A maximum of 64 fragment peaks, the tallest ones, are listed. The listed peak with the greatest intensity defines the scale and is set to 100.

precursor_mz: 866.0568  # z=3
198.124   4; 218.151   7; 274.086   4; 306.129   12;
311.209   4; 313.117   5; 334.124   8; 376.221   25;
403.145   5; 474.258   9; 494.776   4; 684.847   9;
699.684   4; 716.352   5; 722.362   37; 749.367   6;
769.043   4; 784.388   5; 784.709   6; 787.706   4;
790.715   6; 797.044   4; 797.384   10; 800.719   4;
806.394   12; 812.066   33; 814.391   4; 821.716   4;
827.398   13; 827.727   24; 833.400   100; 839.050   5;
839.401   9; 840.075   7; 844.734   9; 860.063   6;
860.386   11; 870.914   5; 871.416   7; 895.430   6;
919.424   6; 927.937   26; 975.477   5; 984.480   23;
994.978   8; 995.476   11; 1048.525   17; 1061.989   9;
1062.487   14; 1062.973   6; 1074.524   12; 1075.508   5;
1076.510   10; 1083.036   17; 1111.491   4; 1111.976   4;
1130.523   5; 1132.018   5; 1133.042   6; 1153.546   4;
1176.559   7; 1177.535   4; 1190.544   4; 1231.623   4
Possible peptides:
#1 M[Oxidation]WS[Phospho]KLNNEEHNELREVDGTAK	0.65
#2 MW[Oxidation]S[Phospho]KLNNEEHNELREVDGTAK	0.30
Same sequence; the site is what is uncertain.
Protein: Receptor-interacting serine/threonine-protein kinase 1 (RIPK1, Q13546); Location: 164-184; Neutral mass: 2595.149 Da
Fragment annotation, assuming the first:
ion	m/z
y2	218.151
y4	376.221
y9^2	494.776
y11	1231.623
y12^2	684.847
y13^2	749.367
y15^2	870.914
y16^2	927.937
y17^2	984.480
y18^2	1048.525
y19^2	1132.018
b2	334.124
y16-NH3^2	919.424
y17-H2O^2	975.477
y19-H3PO4^2	1083.036
b3-H3PO4	403.145
b17-H3PO4^2	1061.989
b20-H3PO4^2	1176.559
a2	306.129
precursor-H3PO4^3	833.400
precursor-H2O^3	860.063
precursor-NH3^3	860.386
y15^2+i	871.416
b17-H3PO4^2+i	1062.487

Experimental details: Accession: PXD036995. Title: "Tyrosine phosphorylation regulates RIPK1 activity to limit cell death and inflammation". The specimen is from Homo sapiens. The sample: strain: HEK293T; material: cells; genotype: overexpression of Flag-tagged human RIPK1; treatment: anti-Flag pull-down of Flag-RIPK1; extract: anti-Flag immunoprecipitate, in-gel tryptic digest. Enzyme used for proteolysis: trypsin. Acquisition details: instrument Orbitrap Fusion, fragmentation HCD.